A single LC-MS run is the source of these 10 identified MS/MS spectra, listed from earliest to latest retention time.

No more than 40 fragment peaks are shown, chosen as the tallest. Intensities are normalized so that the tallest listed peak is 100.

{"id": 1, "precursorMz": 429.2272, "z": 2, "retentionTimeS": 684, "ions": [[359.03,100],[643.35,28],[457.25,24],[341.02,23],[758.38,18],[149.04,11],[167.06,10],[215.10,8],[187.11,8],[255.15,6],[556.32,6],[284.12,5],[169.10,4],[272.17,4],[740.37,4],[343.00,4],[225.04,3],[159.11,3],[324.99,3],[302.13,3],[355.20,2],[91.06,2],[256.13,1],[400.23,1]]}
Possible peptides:
- VDSVGQPR - almost certain, 98%
Precursor mass error: -0.5 ppm | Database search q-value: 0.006
Fragment annotation: 272.17 (y(2)) | 400.23 (y(3)) | 457.25 (y(4)) | 556.32 (y(5)) | 643.35 (y(6)) | 758.38 (y(7)) | 215.10 (b(2)) | 302.13 (b(3)) | 255.15 (y(2)-NH3) | 740.37 (y(7)-H2O) | 284.12 (b(3)-H2O) | 187.11 (a(2))

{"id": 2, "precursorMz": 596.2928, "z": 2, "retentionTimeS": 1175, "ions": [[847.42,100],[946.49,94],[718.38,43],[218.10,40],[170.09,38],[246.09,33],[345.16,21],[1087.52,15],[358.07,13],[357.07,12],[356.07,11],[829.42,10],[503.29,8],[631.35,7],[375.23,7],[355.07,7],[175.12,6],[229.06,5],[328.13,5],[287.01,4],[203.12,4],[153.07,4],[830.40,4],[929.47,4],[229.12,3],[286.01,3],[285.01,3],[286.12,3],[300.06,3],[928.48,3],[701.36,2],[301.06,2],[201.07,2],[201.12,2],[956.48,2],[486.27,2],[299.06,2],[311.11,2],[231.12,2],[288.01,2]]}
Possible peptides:
- NMVESQQSIR - almost certain, 99%
Precursor mass error: -0.3 ppm | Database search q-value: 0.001
Fragment annotation: 175.12 (y(1)) | 375.23 (y(3)) | 503.29 (y(4)) | 631.35 (y(5)) | 718.38 (y(6)) | 847.42 (y(7)) | 946.49 (y(8)) | 246.09 (b(2)) | 345.16 (b(3)) | 486.27 (y(4)-NH3) | 701.36 (y(6)-NH3) | 829.42 (y(7)-H2O) | 830.40 (y(7)-NH3) | 928.48 (y(8)-H2O) | 929.47 (y(8)-NH3) | 229.06 (b(2)-NH3) | 328.13 (b(3)-NH3) | 218.10 (a(2)) | 201.12 (SI internal) | 203.12 (MV-CO internal) | 229.12 (VE internal) | 231.12 (MV internal)

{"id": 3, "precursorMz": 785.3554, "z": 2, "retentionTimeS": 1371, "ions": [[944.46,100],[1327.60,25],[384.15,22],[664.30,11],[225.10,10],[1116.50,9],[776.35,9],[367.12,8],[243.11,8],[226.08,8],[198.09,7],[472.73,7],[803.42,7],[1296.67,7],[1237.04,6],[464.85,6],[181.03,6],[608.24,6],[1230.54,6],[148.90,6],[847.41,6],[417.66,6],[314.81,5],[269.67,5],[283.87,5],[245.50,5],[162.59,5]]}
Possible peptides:
- QNPNGDPGFENQPR - highly likely, 90%
Precursor mass error: -0.3 ppm | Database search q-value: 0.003
Fragment annotation: 847.41 (y(7)) | 944.46 (y(8)) | 472.73 (y(8)(2+)) | 1116.50 (y(10)) | 1230.54 (y(11)) | 1327.60 (y(12)) | 664.30 (y(12)(2+)) | 243.11 (b(2)) | 225.10 (b(2)-H2O) | 226.08 (b(2)-NH3) | 608.24 (b(6)-H2O) | 776.35 (p-H2O(2+)) | 384.15 (PNGD internal)

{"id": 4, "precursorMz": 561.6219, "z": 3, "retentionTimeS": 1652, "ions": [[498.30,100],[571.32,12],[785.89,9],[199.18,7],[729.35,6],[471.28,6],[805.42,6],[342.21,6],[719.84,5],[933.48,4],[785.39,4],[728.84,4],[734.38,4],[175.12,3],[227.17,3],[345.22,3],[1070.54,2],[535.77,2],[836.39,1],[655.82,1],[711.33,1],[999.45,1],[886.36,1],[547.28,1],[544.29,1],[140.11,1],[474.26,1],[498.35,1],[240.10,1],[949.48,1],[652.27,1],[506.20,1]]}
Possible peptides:
- ILEQEHQAYPEAVR - almost certain, 99%
Precursor mass error: +0.9 ppm | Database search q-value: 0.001
Fragment annotation: 175.12 (y(1)) | 345.22 (y(3)) | 474.26 (y(4)) | 571.32 (y(5)) | 734.38 (y(6)) | 805.42 (y(7)) | 933.48 (y(8)) | 1070.54 (y(9)) | 535.77 (y(9)(2+)) | 728.84 (y(12)(2+)) | 785.39 (y(13)(2+)) | 227.17 (b(2)) | 949.48 (b(8)) | 719.84 (y(12)-H2O(2+)) | 199.18 (a(2)) | 729.35 (y(12)(2+) isotope)

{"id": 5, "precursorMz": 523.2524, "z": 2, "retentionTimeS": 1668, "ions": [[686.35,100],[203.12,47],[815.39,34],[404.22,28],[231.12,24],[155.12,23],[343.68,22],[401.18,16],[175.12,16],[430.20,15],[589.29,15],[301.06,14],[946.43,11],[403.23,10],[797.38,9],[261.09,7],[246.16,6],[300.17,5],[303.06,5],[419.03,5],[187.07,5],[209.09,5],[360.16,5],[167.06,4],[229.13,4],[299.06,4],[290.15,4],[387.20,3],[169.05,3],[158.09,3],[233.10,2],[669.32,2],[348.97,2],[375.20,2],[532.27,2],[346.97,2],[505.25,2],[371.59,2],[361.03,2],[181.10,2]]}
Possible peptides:
- VMEPGELDR - almost certain, 99%
Precursor mass error: -0.7 ppm | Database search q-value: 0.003
Fragment annotation: 175.12 (y(1)) | 290.15 (y(2)) | 403.23 (y(3)) | 532.27 (y(4)) | 589.29 (y(5)) | 686.35 (y(6)) | 343.68 (y(6)(2+)) | 815.39 (y(7)) | 946.43 (y(8)) | 231.12 (b(2)) | 360.16 (b(3)) | 158.09 (y(1)-NH3) | 669.32 (y(6)-NH3) | 797.38 (y(7)-H2O) | 203.12 (a(2)) | 187.07 (GE internal) | 233.10 (ME-CO internal) | 261.09 (ME internal)

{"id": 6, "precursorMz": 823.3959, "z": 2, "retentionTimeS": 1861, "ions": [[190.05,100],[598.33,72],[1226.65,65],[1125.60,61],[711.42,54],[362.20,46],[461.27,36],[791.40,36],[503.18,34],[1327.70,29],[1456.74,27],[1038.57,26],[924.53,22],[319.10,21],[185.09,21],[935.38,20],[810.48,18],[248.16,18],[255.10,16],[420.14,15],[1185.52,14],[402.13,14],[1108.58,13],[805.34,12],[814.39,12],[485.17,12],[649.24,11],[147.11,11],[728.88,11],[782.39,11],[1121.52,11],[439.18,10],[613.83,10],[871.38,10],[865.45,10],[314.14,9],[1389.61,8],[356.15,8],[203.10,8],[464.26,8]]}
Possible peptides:
- (ac)-M(ox)ETTSNNVLHVNTK - almost certain, 99%
Precursor mass error: -0.3 ppm | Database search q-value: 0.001
Fragment annotation: 147.11 (y(1)) | 248.16 (y(2)) | 362.20 (y(3)) | 461.27 (y(4)) | 598.33 (y(5)) | 711.42 (y(6)) | 810.48 (y(7)) | 924.53 (y(8)) | 1038.57 (y(9)) | 1125.60 (y(10)) | 1226.65 (y(11)) | 613.83 (y(11)(2+)) | 1327.70 (y(12)) | 1456.74 (y(13)) | 728.88 (y(13)(2+)) | 190.05 (b(1)) | 319.10 (b(2)) | 420.14 (b(3)) | 935.38 (b(8)) | 1185.52 (b(10)) | 1108.58 (y(10)-NH3) | 255.10 (b(2)-CH4SO) | 356.15 (b(3)-CH4SO) | 402.13 (b(3)-H2O) | 503.18 (b(4)-H2O) | 871.38 (b(8)-CH4SO) | 1121.52 (b(10)-CH4SO) | 791.40 (p-CH4SO(2+)) | 814.39 (p-H2O(2+)) | 185.09 (TT-H2O internal) | 203.10 (TT internal) | 464.26 (NVLH internal)

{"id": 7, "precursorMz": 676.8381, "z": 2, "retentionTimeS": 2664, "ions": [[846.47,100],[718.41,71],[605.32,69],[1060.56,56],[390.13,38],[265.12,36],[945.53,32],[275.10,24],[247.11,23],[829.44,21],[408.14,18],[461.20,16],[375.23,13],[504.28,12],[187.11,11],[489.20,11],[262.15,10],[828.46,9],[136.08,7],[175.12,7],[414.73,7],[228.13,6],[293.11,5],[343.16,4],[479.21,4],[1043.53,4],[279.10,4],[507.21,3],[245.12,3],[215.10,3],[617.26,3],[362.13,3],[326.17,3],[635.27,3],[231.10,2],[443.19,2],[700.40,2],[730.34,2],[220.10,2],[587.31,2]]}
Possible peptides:
- EYDVQITEISR - almost certain, 99%
Precursor mass error: -0.2 ppm | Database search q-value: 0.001
Fragment annotation: 175.12 (y(1)) | 262.15 (y(2)) | 375.23 (y(3)) | 504.28 (y(4)) | 605.32 (y(5)) | 718.41 (y(6)) | 846.47 (y(7)) | 945.53 (y(8)) | 1060.56 (y(9)) | 293.11 (b(2)) | 408.14 (b(3)) | 507.21 (b(4)) | 635.27 (b(5)) | 245.12 (y(2)-NH3) | 587.31 (y(5)-H2O) | 700.40 (y(6)-H2O) | 828.46 (y(7)-H2O) | 829.44 (y(7)-NH3) | 414.73 (y(7)-H2O(2+)) | 1043.53 (y(9)-NH3) | 275.10 (b(2)-H2O) | 390.13 (b(3)-H2O) | 489.20 (b(4)-H2O) | 617.26 (b(5)-H2O) | 730.34 (b(6)-H2O) | 265.12 (a(2)) | 479.21 (a(4)) | 187.11 (DV-CO internal) | 215.10 (DV internal) | 228.13 (VQ internal) | 231.10 (TE internal) | 279.10 (YD internal) | 343.16 (DVQ internal) | 136.08 (immonium Y)

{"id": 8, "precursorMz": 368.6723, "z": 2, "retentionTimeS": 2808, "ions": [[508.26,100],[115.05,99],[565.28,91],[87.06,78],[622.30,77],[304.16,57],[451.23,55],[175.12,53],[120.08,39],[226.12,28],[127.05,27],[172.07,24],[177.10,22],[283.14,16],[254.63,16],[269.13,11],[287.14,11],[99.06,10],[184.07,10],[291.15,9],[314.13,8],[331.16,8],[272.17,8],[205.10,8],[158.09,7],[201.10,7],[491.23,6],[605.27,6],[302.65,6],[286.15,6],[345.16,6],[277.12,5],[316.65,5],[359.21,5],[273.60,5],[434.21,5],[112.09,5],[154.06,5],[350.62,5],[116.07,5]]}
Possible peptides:
- GGGGGFER - highly likely, 95%
Precursor mass error: +0.1 ppm | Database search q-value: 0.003
Fragment annotation: 175.12 (y(1)) | 304.16 (y(2)) | 451.23 (y(3)) | 508.26 (y(4)) | 254.63 (y(4)(2+)) | 565.28 (y(5)) | 283.14 (y(5)(2+)) | 622.30 (y(6)) | 115.05 (b(2)) | 172.07 (b(3)) | 158.09 (y(1)-NH3) | 286.15 (y(2)-H2O) | 287.14 (y(2)-NH3) | 434.21 (y(3)-NH3) | 491.23 (y(4)-NH3) | 605.27 (y(6)-NH3) | 302.65 (y(6)-H2O(2+)) | 331.16 (y(7)-H2O(2+)) | 154.06 (b(3)-H2O) | 87.06 (a(2)) | 177.10 (GF-CO internal) | 205.10 (GF internal) | 277.12 (FE internal) | 112.09 (immonium R-NH3) | 120.08 (immonium F)

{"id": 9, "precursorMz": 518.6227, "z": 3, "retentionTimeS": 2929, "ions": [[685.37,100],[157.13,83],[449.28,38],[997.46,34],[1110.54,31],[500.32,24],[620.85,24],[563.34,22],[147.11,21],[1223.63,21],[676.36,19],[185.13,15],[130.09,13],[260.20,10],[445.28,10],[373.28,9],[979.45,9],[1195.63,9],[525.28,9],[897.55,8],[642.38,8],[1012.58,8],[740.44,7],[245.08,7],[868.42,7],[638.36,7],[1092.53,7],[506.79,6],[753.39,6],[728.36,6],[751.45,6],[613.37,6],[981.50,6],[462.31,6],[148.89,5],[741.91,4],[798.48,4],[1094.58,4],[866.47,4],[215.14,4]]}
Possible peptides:
- AIEDLDVRPGDIIK - almost certain, 99%
Precursor mass error: +0.1 ppm | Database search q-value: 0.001
Fragment annotation: 147.11 (y(1)) | 260.20 (y(2)) | 373.28 (y(3)) | 642.38 (y(6)) | 798.48 (y(7)) | 897.55 (y(8)) | 449.28 (y(8)(2+)) | 1012.58 (y(9)) | 506.79 (y(9)(2+)) | 563.34 (y(10)(2+)) | 620.85 (y(11)(2+)) | 685.37 (y(12)(2+)) | 741.91 (y(13)(2+)) | 185.13 (b(2)) | 130.09 (y(1)-NH3) | 676.36 (y(12)-H2O(2+)) | 157.13 (a(2)) | 245.08 (ED internal)

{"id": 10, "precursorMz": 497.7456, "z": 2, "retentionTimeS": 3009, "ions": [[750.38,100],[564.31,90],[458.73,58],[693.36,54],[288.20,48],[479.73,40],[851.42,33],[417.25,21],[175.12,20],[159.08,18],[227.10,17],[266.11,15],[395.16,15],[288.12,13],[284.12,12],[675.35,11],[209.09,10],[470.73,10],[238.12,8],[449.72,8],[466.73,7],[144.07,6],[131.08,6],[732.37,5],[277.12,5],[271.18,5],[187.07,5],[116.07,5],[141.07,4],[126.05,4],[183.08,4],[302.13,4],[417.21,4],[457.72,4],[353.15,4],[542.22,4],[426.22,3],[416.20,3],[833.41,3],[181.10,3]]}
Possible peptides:
- (ac)-TTGEFEIR - almost certain, 99%
Precursor mass error: -0.1 ppm | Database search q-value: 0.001
Fragment annotation: 175.12 (y(1)) | 288.20 (y(2)) | 417.25 (y(3)) | 564.31 (y(4)) | 693.36 (y(5)) | 750.38 (y(6)) | 851.42 (y(7)) | 426.22 (y(7)(2+)) | 144.07 (b(1)) | 302.13 (b(3)) | 271.18 (y(2)-NH3) | 675.35 (y(5)-H2O) | 732.37 (y(6)-H2O) | 833.41 (y(7)-H2O) | 417.21 (y(7)-H2O(2+)) | 227.10 (b(2)-H2O) | 284.12 (b(3)-H2O) | 116.07 (a(1)) | 131.08 (TG-CO internal) | 141.07 (TG-H2O internal) | 159.08 (TG internal) | 187.07 (GE internal) | 277.12 (EF internal) | 288.12 (TGE internal)

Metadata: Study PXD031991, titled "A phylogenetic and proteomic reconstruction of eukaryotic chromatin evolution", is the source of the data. Sample conditions: organism: Acanthamoeba castellanii; extract: acid-extracted histones. Digestion: trypsin. Which instrument and fragmentation? Orbitrap Fusion Lumos and HCD.